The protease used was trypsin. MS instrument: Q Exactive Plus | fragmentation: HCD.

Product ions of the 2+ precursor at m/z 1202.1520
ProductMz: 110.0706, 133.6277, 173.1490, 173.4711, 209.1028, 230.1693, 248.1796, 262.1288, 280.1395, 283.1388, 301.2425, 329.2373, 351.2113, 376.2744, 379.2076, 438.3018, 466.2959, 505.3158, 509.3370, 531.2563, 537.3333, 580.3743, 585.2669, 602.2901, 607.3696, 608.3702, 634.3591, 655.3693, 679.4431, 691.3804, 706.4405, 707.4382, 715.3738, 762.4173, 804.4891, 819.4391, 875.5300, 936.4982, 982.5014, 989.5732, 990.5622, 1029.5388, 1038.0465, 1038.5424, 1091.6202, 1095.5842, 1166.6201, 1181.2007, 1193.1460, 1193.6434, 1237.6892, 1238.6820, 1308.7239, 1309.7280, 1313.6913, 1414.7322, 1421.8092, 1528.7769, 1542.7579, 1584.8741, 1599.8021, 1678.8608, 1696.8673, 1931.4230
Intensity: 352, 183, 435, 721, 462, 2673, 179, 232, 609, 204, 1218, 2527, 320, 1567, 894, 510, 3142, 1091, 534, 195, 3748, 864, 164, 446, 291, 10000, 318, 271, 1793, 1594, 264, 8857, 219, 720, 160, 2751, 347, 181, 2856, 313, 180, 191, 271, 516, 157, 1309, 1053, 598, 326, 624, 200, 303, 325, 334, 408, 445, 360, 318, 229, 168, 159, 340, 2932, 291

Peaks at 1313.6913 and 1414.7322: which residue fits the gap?
The gap amounts to 101.0409; the matching residue is threonine (T) at residue mass 101.0477.

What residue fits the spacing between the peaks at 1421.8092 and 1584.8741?
The separation is 163.0649, consistent with tyrosine (Y) at residue mass 163.0633.

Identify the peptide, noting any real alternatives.
[+229.1629]-VHAAVPANTFAIYGAGEEK[+229.1629] (99%)

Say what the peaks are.
110.0706,Imm-H
209.1028,internal-HA
230.1693,intact tag
280.1395,internal-HAA
283.1388,internal-PAN
301.2425,a1
329.2373,b1
376.2744,y1
379.2076,internal-HAAV
438.3018,a2
466.2959,b2
505.3158,y2
509.3370,a3
531.2563,internal-PANTF
537.3333,b3
580.3743,a4
602.2901,internal-PANTFA
608.3702,b4
634.3591,y3
679.4431,a5
691.3804,y4
707.4382,b5
762.4173,y5
804.4891,b6
819.4391,y6
875.5300,b7
982.5014,y7
989.5732,b8
1038.0465,y18++
1038.5424,y18++ 13C
1095.5842,y8
1166.6201,y9
1193.1460,precursor-H2O++
1193.6434,precursor-NH3++
1237.6892,b10
1238.6820,b10 13C
1308.7239,b11
1309.7280,b11 13C
1313.6913,y10
1414.7322,y11
1421.8092,b12
1528.7769,y12
1584.8741,b13
1678.8608,y14-H2O
1696.8673,y14

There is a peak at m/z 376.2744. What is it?
The peak at m/z 376.2744 belongs to y1, i.e. the last residue (K), charge 1+.